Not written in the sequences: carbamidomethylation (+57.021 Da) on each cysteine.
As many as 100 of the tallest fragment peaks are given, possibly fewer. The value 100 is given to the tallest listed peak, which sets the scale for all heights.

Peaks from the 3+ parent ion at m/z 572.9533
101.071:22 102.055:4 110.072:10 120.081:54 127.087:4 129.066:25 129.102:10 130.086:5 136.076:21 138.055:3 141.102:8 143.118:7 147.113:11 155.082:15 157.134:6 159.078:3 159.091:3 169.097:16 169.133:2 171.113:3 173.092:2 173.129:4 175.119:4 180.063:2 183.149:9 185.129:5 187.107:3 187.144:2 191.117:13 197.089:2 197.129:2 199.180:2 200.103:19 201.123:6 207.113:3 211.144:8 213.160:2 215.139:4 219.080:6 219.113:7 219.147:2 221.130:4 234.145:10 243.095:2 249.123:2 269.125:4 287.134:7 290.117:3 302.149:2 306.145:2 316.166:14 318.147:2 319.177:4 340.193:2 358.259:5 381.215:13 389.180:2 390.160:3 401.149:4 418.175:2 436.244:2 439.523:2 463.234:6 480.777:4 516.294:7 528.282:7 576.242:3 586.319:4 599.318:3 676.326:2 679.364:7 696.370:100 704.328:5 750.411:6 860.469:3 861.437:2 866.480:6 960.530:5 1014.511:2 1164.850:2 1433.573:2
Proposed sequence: GAAFSAQAM(ox)AVPAFFSK
Match confidence: almost certain, 98%
Other possibilities: none close
Modified residues: oxidation on M9
Chemical formula: C79H117N19O22S
Theoretical neutral mass: 1715.8341 Da
Precursor error: +2.3 ppm
Source protein: Green-sensitive opsin-1 (opn1mw1, Q9W6A5)
Position in protein: 280-296
Measured neutral mass: 1715.838 Da
Matched peaks: 696.370 y6; 120.081 immonium F; 129.066 b2; 101.071 a2; 200.103 b3; 169.097 int(PA); 316.166 int(PAF); 381.215 y3; 191.117 int(AF-CO); 147.113 y1; 129.102 y1-H2O; 234.145 y2; 141.102 int(PA-CO); 528.282 y4; 219.113 int(AF); 287.134 int(SAQ); 143.118 int(AV-CO); 866.480 y8; 219.080 int(AM(ox)); 463.234 int(PAFF); 130.086 y1-NH3; 269.125 int(SAQ-H2O); 159.078 int(SA); 599.318 y5; 290.117 int(AM(ox)A); 171.113 int(AV); 318.147 int(M(ox)AV); 418.175 int(AQAM(ox)); 169.133 int(VP-CO); 306.145 int(AFS); 197.129 int(VP)

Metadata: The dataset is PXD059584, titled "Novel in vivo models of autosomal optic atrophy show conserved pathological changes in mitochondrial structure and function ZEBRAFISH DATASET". Sampled organism(s): Danio rerio. Conditions of this sample: material: larval heads. Proteolytic enzyme: trypsin. Measurements were performed with Q Exactive as the instrument. Fragments with a clear isotope pattern were recalculated as singly charged ions.